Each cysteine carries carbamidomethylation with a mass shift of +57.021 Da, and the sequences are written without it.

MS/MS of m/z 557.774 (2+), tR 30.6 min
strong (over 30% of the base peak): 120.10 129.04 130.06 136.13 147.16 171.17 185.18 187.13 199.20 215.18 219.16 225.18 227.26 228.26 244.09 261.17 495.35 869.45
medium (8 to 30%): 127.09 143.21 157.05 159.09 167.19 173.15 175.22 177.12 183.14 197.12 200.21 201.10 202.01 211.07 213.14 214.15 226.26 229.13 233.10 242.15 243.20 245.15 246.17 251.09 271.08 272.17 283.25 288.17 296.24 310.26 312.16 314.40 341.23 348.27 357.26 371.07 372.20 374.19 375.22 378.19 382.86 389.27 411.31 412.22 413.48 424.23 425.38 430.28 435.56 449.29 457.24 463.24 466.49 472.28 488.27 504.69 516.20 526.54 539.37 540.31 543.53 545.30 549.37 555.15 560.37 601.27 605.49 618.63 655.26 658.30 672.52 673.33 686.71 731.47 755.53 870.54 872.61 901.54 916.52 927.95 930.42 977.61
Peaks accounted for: {"120.10": "immonium F", "129.04": "y1-H2O", "136.13": "immonium Y", "147.16": "y1", "215.18": "a2", "225.18": "b2-H2O", "261.17": "y2", "348.27": "y3", "457.24": "b4", "495.35": "y4", "658.30": "y5", "872.61": "y7"}
Peptide matches:
- ELDVYFSNK (0.99)
PTMs: none
Monoisotopic mass: 1113.5342 Da
Intensity explained: 19%
Backbone bonds with an ion: 6 of 8
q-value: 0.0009
Protein: Bifunctional aspartokinase/homoserine dehydrogenase (thrA, P57290)
Position in protein: 725-733
Measured neutral mass: 1113.533 Da

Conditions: Source species: Buchnera aphidicola str. APS (Acyrthosiphon pisum). Buchnera cells isolated from pea aphids, lysed (lysozyme, EDTA, Triton, DNase), pH 10, 5000g spins, 30,000g pellet in TET buffer; SDS-PAGE bands excised; C18 nanoLC-MS/MS on Orbitrap Fusion, HCD; SEQUEST/Proteome Discoverer. The sample: strain: APS (symbiont of Acyrthosiphon pisum); material: Buchnera cells isolated from pea aphids; host: Acyrthosiphon pisum line LSR1, 4th instar. Proteins were subjected to digestion with trypsin. The experiment used Orbitrap Fusion as its mass spectrometer. Expect fragment mass errors of up to 0.5 m/z.